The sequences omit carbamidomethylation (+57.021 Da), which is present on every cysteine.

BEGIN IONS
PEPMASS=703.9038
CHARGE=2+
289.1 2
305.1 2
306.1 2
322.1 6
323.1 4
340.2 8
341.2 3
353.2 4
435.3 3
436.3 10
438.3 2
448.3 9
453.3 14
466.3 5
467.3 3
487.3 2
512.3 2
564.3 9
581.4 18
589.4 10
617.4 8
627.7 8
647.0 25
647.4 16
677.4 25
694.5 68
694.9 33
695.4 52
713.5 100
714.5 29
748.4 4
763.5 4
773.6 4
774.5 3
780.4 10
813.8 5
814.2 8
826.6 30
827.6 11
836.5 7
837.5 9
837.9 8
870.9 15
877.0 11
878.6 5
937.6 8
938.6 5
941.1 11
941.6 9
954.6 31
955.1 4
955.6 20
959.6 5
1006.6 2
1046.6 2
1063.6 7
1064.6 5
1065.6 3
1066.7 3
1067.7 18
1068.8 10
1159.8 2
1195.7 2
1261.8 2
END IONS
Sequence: NPQLQLPPASLTK (confidence 0.99)
Elemental formula: C63H107N17O19
Calculated monoisotopic mass: 1405.7929 Da
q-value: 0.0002
Source protein: serine-type D-Ala-D-Ala carboxypeptidase (BAE27_11605, A0A1E7YKR7)
Position in protein: 67-79
Species: Acidithiobacillus caldus
Precursor neutral mass: 1405.793 Da
Explained peaks:
mz,ion
713.5,y(7)
694.5,b(6)
694.9,precursor-18^2+
954.6,y(9)
826.6,y(8)
714.5,y(7) isotope
647.0,y(12)^2+
677.4,b(6)-17
1067.7,y(10)
581.4,b(5)
453.3,b(4)
827.6,y(8) isotope
436.3,b(4)-17
589.4,y(11)-18^2+
1068.8,y(10) isotope
564.3,b(5)-17
941.6,b(9)-18
448.3,y(4)
937.6,y(9)-17
340.2,b(3)
322.1,b(3)-18
938.6,y(9)-17 isotope
959.6,b(9)
763.5,a(7)
773.6,b(7)-18
435.3,b(4)-18
1046.6,b(10)
1159.8,b(11)

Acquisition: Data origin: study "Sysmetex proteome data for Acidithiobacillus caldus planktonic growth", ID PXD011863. Source organism: Acidithiobacillus caldus. The sample: material: planktonic cells. The digest was prepared with trypsin. MS/MS acquired on LTQ Orbitrap Elite. Fragments were measured at unit resolution, so match them within 0.5 m/z.